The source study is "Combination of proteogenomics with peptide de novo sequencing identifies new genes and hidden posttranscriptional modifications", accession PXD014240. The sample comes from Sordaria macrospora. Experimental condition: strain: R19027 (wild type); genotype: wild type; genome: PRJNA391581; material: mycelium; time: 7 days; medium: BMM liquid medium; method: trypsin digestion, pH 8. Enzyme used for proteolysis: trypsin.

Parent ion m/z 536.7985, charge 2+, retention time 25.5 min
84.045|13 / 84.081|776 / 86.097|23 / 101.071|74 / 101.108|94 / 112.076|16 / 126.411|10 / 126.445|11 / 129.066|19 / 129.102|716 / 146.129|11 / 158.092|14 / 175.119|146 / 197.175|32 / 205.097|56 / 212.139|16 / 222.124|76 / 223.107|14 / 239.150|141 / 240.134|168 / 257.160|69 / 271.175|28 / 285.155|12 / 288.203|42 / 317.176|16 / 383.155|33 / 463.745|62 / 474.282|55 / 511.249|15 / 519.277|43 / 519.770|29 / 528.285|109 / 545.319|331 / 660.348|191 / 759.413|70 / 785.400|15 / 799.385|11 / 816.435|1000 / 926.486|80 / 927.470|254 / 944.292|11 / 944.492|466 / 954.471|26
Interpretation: KQGVDAWLR - secure, 99%
Modifications: none; Chemical formula: C48H77N15O13; Error: -0.1 ppm; Backbone bonds with an ion: 8 of 8; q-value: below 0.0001; Protein's organism: Sordaria macrospora; Neutral mass: 1071.582 Da; Residues whose order the peaks leave open: none
Ions assigned:
* 84.05 = imm. Q-NH3
* 84.08 = imm. K-NH3
* 86.10 = imm. L/I
* 101.07 = imm. Q
* 101.11 = a1
* 158.09 = y1-NH3
* 175.12 = y1
* 239.15 = b2-H2O
* 240.13 = b2-NH3
* 257.16 = b2
* 271.18 = y2-NH3
* 285.16 = int. QGV
* 288.20 = y2
* 463.75 = y8-H2O++
* 474.28 = y3
* 511.25 = b5-NH3
* 545.32 = y4
* 660.35 = y5
* 759.41 = y6
* 785.40 = b7
* 816.44 = y7
* 926.49 = y8-H2O
* 927.47 = y8-NH3
* 944.49 = y8